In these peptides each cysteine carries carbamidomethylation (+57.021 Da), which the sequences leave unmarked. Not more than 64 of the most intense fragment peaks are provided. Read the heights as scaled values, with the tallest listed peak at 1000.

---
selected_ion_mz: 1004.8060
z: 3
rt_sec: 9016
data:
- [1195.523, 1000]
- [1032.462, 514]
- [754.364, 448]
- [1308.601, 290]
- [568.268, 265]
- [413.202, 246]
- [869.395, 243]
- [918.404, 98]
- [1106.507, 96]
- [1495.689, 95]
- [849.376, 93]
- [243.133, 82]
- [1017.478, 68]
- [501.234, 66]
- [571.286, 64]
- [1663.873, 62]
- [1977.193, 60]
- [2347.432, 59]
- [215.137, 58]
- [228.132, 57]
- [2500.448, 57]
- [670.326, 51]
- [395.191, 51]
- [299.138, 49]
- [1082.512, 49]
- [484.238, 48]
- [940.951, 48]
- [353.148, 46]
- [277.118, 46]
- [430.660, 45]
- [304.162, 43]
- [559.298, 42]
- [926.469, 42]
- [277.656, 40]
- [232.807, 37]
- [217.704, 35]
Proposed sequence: ELFECGISVAPVTDWLYYDSVYTER (prob. 90%)
Modifications: only the fixed ones | Molecular formula: C138H198N30O44S | Monoisotopic mass: 3011.3899 Da | Share of listed intensity explained: 79% | Bonds covered: 10 of 24 | Protein match: Uncharacterized protein (MEDL_56163, A0A8S3UCR0) | Organism: Mytilus edulis | Order taken from the database: E1-L2, F3-I7, S8-A10, P11-W15, S20-V21, Y22-T23, E24-R25
Marked peaks: [(1195.523, "y9"), (1032.462, "y8"), (754.364, "y6"), (1308.601, "y10"), (568.268, "y4"), (413.202, "int. PVTD"), (869.395, "y7"), (918.404, "b8-H2O"), (1106.507, "b10"), (849.376, "b7"), (243.133, "b2"), (1017.478, "b9-H2O"), (501.234, "b4-H2O"), (215.137, "a2"), (1082.512, "y18++"), (277.118, "int. FE"), (304.162, "y2")]

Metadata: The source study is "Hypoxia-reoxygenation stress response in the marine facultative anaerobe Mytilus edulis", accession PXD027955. The biological source of the sample is Mytilus edulis. The proteins were cleaved with trypsin. The peptides were measured on Q Exactive.